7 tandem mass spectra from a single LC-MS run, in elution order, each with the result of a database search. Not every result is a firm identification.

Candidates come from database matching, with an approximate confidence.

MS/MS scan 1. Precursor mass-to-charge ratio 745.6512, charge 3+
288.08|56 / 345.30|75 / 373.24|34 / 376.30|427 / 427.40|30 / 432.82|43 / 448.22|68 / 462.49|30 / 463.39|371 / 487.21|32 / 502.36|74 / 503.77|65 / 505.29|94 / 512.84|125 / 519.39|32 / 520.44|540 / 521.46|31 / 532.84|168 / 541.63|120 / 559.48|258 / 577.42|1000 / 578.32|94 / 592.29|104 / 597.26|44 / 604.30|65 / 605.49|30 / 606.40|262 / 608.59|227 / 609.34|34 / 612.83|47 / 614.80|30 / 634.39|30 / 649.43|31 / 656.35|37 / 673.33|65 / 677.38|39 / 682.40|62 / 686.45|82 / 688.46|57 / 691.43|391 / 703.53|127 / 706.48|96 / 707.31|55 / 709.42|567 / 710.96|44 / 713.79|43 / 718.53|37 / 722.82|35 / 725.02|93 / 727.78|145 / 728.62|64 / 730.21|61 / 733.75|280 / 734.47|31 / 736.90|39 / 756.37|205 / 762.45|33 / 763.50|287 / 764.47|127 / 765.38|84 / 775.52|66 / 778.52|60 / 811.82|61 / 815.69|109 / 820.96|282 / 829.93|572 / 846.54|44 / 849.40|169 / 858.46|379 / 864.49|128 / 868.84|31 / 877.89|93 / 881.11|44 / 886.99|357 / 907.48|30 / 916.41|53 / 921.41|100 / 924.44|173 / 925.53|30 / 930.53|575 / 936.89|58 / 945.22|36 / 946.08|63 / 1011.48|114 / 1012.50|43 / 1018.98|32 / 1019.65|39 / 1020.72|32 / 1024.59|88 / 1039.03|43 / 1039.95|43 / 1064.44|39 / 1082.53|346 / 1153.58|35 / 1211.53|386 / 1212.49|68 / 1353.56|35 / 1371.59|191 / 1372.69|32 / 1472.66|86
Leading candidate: [TMT6plex]-DC[Carbamidomethyl]SN[Deamidated]GC[Carbamidomethyl]SAEC[Carbamidomethyl]TGEGGSK[TMT6plex], 98%
Monoisotopic mass: 2233.9291 Da; Share of listed intensity explained: 68%; Source protein: Branched-chain-amino-acid aminotransferase, cytosolic (BCAT1, P54687)
Matched peaks:
* 376.30 = y(1)
* 463.39 = y(2)
* 520.44 = y(3)
* 577.42 = y(4)
* 706.48 = y(5)
* 763.50 = y(6)
* 864.49 = y(7)
* 432.82 = y(7) 2+
* 1024.59 = y(8)
* 512.84 = y(8) 2+
* 1153.58 = y(9)
* 612.83 = y(10) 2+
* 656.35 = y(11) 2+
* 946.08 = y(16) 2+
* 345.30 = b(1)
* 505.29 = b(2)
* 592.29 = b(3)
* 924.44 = b(6)
* 1011.48 = b(7)
* 1082.53 = b(8)
* 541.63 = b(8) 2+
* 1211.53 = b(9)
* 606.40 = b(9) 2+
* 1371.59 = b(10)
* 686.45 = b(10) 2+
* 1472.66 = b(11)
* 829.93 = b(13) 2+
* 858.46 = b(14) 2+
* 886.99 = b(15) 2+
* 930.53 = b(16) 2+
* 502.36 = y(3)-H2O
* 559.48 = y(4)-H2O
* 688.46 = y(5)-H2O
* 846.54 = y(7)-H2O
* 907.48 = b(6)-NH3
* 1064.44 = b(8)-H2O
* 532.84 = b(8)-H2O 2+
* 1353.56 = b(10)-H2O
* 820.96 = b(13)-H2O 2+
* 849.40 = b(14)-H2O 2+
* 877.89 = b(15)-H2O 2+
* 921.41 = b(16)-H2O 2+
* 521.46 = y(3) 13C
* 578.32 = y(4) 13C
* 925.53 = b(6) 13C
* 1012.50 = b(7) 13C
* 1212.49 = b(9) 13C
* 1372.69 = b(10) 13C

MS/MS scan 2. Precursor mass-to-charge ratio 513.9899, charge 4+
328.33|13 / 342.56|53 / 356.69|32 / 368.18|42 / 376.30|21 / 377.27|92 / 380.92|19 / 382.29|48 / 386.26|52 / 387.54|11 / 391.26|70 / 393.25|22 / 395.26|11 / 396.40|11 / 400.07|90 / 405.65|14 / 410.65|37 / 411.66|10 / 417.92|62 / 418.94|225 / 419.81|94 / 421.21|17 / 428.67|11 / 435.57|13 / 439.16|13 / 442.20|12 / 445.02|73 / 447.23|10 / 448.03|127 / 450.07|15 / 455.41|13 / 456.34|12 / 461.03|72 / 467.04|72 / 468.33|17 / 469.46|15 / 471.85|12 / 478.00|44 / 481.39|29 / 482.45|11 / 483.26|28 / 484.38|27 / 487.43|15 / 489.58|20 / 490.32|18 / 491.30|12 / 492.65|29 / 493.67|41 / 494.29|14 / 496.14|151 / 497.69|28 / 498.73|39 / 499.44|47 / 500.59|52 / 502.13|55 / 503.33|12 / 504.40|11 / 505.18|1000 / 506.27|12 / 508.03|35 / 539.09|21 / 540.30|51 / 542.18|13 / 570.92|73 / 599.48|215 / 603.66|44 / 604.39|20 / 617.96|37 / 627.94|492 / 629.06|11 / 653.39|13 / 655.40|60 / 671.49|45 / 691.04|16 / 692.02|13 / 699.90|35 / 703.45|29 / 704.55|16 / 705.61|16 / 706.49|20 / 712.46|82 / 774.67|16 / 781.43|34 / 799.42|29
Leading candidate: [TMT6plex]-YFDGSGGN[Deamidated]NHAVEHYR, 50% or [TMT6plex]-YFDGSGGNN[Deamidated]HAVEHYR, 45%
Source protein: Ubiquitin carboxyl-terminal hydrolase 5 (USP5, P45974)
Matched peaks (first sequence):
* 703.45 = y(5)
* 599.48 = y(10) 2+
* 400.07 = y(10) 3+
* 627.94 = y(11) 2+
* 418.94 = y(11) 3+
* 448.03 = y(12) 3+
* 393.25 = b(1)
* 540.30 = b(2)
* 655.40 = b(3)
* 712.46 = b(4)
* 799.42 = b(5)
* 704.55 = y(5) 13C

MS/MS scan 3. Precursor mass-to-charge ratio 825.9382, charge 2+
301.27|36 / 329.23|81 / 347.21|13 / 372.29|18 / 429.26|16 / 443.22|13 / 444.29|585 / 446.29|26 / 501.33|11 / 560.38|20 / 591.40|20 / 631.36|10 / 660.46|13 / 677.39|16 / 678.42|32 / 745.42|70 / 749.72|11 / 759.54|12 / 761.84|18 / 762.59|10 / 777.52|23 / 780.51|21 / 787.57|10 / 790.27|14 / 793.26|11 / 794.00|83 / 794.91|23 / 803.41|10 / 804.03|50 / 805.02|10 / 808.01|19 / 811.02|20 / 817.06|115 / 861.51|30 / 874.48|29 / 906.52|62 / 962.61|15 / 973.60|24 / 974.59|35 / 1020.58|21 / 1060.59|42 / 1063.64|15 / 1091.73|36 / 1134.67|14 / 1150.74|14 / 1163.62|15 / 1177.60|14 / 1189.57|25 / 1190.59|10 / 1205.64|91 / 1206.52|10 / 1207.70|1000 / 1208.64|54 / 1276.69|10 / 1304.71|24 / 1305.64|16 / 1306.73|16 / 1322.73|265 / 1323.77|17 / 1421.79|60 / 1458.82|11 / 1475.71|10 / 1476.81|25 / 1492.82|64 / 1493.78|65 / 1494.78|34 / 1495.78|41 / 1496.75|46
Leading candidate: [TMT6plex]-VN[Deamidated]GSTTAIC[Carbamidomethyl]ATGLR, 98%
Monoisotopic mass: 1649.8610 Da; Share of listed intensity explained: 65%; Source protein: Ubiquitin carboxyl-terminal hydrolase 3 (USP3, Q9Y6I4)
Matched peaks:
* 446.29 = y(4)
* 677.39 = y(6)
* 1207.70 = y(12)
* 1322.73 = y(13)
* 329.23 = b(1)
* 444.29 = b(2)
* 974.59 = b(8)
* 1205.64 = b(10)
* 1306.73 = b(11)
* 1476.81 = b(13)
* 1189.57 = y(12)-H2O
* 1304.71 = y(13)-H2O
* 301.27 = a(1)
* 817.06 = precursor-H2O 2+
* 1206.52 = b(10) 13C
* 1208.64 = y(12) 13C
* 1323.77 = y(13) 13C

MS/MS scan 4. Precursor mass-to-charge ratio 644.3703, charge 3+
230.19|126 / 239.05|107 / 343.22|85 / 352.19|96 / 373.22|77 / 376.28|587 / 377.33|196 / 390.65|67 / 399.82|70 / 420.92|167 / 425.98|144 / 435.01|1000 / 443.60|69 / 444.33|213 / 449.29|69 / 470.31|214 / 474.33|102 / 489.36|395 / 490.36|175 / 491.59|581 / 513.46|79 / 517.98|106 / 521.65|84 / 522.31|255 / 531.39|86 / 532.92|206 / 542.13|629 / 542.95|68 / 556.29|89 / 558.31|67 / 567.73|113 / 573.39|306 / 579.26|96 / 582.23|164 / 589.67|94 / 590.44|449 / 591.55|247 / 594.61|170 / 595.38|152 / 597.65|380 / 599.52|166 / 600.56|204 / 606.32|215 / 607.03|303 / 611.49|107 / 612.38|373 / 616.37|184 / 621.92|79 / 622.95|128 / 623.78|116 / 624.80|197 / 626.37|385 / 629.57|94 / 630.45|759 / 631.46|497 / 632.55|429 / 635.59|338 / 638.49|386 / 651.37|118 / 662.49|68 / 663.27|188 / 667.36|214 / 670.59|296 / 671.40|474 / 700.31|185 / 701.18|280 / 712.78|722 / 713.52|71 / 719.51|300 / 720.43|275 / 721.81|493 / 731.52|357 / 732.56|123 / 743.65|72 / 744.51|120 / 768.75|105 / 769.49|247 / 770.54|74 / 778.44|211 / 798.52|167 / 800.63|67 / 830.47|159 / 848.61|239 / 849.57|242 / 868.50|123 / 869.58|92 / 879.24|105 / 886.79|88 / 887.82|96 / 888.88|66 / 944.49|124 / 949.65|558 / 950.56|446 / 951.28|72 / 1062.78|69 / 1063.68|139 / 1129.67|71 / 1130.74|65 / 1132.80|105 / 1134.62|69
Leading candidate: [TMT6plex]-TLADTHLTEETLK[TMT6plex] isolated at M+1, 99%
Monoisotopic mass: 1929.0825 Da; Share of listed intensity explained: 40%; Source protein: Centrosome-associated protein ALMS1 (ALMS1, Q8TCU4)
Matched peaks:
* 376.28 = y(1)
* 489.36 = y(2)
* 590.44 = y(3)
* 719.51 = y(4)
* 848.61 = y(5)
* 949.65 = y(6)
* 1062.78 = y(7)
* 600.56 = y(8) 2+
* 800.63 = y(12) 2+
* 444.33 = b(2)
* 630.45 = b(4)
* 731.52 = b(5)
* 868.50 = b(6)
* 435.01 = b(6) 2+
* 491.59 = b(7) 2+
* 542.13 = b(8) 2+
* 606.32 = b(9) 2+
* 721.81 = b(11) 2+
* 612.38 = b(4)-H2O
* 713.52 = b(5)-H2O
* 425.98 = b(6)-H2O 2+
* 638.49 = precursor-H2O 3+
* 377.33 = y(1) 13C
* 490.36 = y(2) 13C
* 732.56 = b(5) 13C

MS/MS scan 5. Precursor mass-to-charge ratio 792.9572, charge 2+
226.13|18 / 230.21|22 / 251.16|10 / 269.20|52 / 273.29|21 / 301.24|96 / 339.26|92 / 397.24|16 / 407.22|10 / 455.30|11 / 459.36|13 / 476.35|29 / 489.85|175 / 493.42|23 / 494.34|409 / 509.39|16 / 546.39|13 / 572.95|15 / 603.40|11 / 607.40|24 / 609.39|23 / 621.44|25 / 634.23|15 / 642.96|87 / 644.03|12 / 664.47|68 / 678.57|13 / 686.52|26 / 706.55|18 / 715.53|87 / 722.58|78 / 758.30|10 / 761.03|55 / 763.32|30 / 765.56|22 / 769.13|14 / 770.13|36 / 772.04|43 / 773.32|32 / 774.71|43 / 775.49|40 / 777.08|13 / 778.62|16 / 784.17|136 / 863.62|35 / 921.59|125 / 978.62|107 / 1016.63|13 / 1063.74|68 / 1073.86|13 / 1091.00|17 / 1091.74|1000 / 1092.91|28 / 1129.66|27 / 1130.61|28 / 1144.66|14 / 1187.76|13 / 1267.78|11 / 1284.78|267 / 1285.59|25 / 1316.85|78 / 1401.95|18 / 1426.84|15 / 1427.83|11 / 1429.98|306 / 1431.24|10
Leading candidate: [TMT6plex]-APGPGLAQGLPQLH, 99%
Monoisotopic mass: 1583.8987 Da; Share of listed intensity explained: 73%; Source protein: Leucine-rich repeat-containing protein 47 (LRRC47, Q8N1G4)
Matched peaks:
* 269.20 = y(2)
* 494.34 = y(4)
* 607.40 = y(5)
* 664.47 = y(6)
* 863.62 = y(8)
* 1130.61 = y(11)
* 1284.78 = y(13)
* 642.96 = y(13) 2+
* 301.24 = b(1)
* 609.39 = b(5)
* 722.58 = b(6)
* 921.59 = b(8)
* 978.62 = b(9)
* 1091.74 = b(10)
* 1316.85 = b(12)
* 1429.98 = b(13)
* 476.35 = y(4)-H2O
* 273.29 = a(1)
* 765.56 = a(7)
* 1063.74 = a(10)
* 784.17 = precursor-H2O 2+
* 1092.91 = b(10) 13C
* 1285.59 = y(13) 13C

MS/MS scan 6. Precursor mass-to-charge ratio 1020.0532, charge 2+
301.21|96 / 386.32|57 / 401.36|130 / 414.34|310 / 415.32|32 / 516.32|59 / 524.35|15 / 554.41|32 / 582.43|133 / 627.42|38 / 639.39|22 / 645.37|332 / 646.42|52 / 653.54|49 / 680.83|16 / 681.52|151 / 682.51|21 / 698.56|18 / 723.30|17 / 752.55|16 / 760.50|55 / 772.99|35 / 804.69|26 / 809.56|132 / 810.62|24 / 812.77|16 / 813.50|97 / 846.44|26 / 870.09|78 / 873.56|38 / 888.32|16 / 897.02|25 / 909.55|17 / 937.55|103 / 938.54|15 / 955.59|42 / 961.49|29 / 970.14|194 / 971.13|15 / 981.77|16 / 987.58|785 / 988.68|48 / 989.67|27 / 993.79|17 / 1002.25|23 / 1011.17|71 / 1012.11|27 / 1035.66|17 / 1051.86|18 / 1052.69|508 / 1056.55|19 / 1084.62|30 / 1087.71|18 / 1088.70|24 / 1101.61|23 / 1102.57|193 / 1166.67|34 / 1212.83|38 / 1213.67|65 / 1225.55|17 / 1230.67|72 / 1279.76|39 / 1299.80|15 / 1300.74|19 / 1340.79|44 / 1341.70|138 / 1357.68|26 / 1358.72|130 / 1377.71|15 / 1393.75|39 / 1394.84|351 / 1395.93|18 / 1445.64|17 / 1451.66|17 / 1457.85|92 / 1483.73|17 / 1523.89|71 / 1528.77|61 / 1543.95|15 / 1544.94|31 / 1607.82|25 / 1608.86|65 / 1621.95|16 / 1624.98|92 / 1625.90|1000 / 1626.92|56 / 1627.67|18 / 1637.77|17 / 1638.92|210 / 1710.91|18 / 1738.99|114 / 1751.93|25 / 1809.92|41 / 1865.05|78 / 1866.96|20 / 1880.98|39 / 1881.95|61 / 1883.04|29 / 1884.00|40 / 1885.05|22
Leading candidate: [TMT6plex]-ALPAVQQN[Deamidated]NLDEDLIR, 95%
Monoisotopic mass: 2038.0898 Da; Share of listed intensity explained: 82%; Source protein: Ubiquitin-like modifier-activating enzyme 1 (UBA1, P22314)
Matched peaks:
* 401.36 = y(3)
* 516.32 = y(4)
* 645.37 = y(5)
* 760.50 = y(6)
* 873.56 = y(7)
* 987.58 = y(8)
* 1102.57 = y(9)
* 1230.67 = y(10)
* 1358.72 = y(11)
* 1457.85 = y(12)
* 1528.77 = y(13)
* 1625.90 = y(14)
* 813.50 = y(14) 2+
* 1738.99 = y(15)
* 870.09 = y(15) 2+
* 301.21 = b(1)
* 414.34 = b(2)
* 582.43 = b(4)
* 681.52 = b(5)
* 809.56 = b(6)
* 937.55 = b(7)
* 1052.69 = b(8)
* 1166.67 = b(9)
* 1279.76 = b(10)
* 1394.84 = b(11)
* 1523.89 = b(12)
* 1638.92 = b(13)
* 1751.93 = b(14)
* 1865.05 = b(15)
* 627.42 = y(5)-H2O
* 1084.62 = y(9)-H2O
* 1213.67 = y(10)-NH3
* 1340.79 = y(11)-H2O
* 1341.70 = y(11)-NH3
* 1607.82 = y(14)-H2O
* 1608.86 = y(14)-NH3
* 1035.66 = b(8)-NH3
* 386.32 = a(2)
* 554.41 = a(4)
* 653.54 = a(5)
* 1011.17 = precursor-H2O 2+
* 415.32 = b(2) 13C
* 646.42 = y(5) 13C
* 682.51 = b(5) 13C
* 810.62 = b(6) 13C
* 938.54 = b(7) 13C
* 988.68 = y(8) 13C
* 1395.93 = b(11) 13C
* 1626.92 = y(14) 13C

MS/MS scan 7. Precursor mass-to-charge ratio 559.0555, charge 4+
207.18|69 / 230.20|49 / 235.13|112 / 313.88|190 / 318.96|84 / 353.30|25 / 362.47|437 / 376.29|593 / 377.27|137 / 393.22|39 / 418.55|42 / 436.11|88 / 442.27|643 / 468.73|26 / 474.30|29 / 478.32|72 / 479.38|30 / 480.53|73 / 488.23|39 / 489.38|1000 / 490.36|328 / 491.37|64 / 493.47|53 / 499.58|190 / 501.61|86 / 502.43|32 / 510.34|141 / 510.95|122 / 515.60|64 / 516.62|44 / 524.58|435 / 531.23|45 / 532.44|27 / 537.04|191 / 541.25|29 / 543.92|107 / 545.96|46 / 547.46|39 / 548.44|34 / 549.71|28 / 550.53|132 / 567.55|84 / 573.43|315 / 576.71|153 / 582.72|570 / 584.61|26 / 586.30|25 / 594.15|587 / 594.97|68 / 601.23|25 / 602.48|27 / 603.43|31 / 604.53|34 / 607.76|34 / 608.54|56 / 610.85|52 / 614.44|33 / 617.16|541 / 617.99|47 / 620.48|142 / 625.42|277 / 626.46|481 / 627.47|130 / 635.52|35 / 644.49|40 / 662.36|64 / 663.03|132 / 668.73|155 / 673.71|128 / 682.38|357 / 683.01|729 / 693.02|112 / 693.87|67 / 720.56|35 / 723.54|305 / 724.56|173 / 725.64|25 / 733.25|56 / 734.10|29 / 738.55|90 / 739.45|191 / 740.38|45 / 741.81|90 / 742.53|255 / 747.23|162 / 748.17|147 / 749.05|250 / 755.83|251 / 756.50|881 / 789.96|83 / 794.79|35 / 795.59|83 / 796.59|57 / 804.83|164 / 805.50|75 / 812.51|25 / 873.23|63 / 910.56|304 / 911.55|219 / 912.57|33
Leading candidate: [TMT6plex]-TFFIGDHANMFPHLK[TMT6plex], 99%
Monoisotopic mass: 2232.1920 Da; Share of listed intensity explained: 56%; Source protein: UDP-N-acetylglucosamine--peptide N-acetylglucosaminyltransferase 110 kDa subunit (OGT, O15294)
Matched peaks:
* 376.29 = y(1)
* 489.38 = y(2)
* 626.46 = y(3)
* 313.88 = y(3) 2+
* 723.54 = y(4)
* 362.47 = y(4) 2+
* 594.15 = y(8) 2+
* 662.36 = y(9) 2+
* 442.27 = y(9) 3+
* 499.58 = y(11) 3+
* 478.32 = b(2)
* 625.42 = b(3)
* 738.55 = b(4)
* 910.56 = b(6)
* 524.58 = b(7) 2+
* 617.16 = b(9) 2+
* 682.38 = b(10) 2+
* 755.83 = b(11) 2+
* 582.72 = b(13) 3+
* 739.45 = y(11)-H2O 2+
* 795.59 = b(5) or b(12)-H2O 2+
* 804.83 = y(12) 2+ or b(12) 2+
* 377.27 = y(1) 13C
* 479.38 = b(2) 13C
* 490.36 = y(2) 13C
* 627.47 = y(3) 13C
* 724.56 = y(4) 13C
* 911.55 = b(6) 13C

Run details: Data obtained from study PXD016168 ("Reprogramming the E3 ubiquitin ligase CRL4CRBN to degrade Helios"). Sample organism: Homo sapiens. Experimental condition: run type: fraction series; strain: Jurkat; material: cells; health: T-cell acute lymphoblastic leukemia cell line; time: 4 hours; tmt channels: vehicle (DMSO) x3, ALV1 1 µM, ALV2 1 µM; fraction: 21. Digestion of the proteins employed trypsin. The measurements used Orbitrap Fusion Lumos as the mass spectrometer and CID for fragmentation. Fragment m/z values are accurate only to about 0.5.